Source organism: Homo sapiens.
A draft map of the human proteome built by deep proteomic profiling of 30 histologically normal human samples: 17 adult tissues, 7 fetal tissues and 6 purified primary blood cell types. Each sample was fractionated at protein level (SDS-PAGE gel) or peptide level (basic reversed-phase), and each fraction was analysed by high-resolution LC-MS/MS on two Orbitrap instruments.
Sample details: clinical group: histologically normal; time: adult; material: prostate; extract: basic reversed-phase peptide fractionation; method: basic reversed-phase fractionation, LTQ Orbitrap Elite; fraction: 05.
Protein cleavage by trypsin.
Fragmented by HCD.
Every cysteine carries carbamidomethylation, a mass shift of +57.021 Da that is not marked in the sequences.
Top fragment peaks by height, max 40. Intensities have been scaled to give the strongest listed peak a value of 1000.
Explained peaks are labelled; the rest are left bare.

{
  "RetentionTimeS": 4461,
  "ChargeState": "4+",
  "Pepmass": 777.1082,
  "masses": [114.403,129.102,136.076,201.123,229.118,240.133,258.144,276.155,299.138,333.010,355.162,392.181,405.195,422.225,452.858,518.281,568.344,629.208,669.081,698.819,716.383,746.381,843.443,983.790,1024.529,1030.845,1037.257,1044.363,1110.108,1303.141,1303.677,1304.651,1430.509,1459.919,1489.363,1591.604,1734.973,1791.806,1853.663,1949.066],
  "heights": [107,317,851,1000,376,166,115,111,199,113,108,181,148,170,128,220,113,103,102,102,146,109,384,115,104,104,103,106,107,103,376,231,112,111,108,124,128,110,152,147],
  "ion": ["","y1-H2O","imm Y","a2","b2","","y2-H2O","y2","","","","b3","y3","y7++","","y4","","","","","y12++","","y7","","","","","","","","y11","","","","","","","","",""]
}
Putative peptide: DIYYNNMEEVCGGEKPYLSPDILEEK
Probability correct: 0.90
Theoretical neutral mass: 3104.3995 Da; Explained intensity: 57%; Cleavages seen: 8 of 25; Source protein: Atlastin-3 (ATL3, Q6DD88); Position in protein: 361-386; Order taken from the database: D1-I2, Y4-E14, P16-S19, P20-I22, E25-K26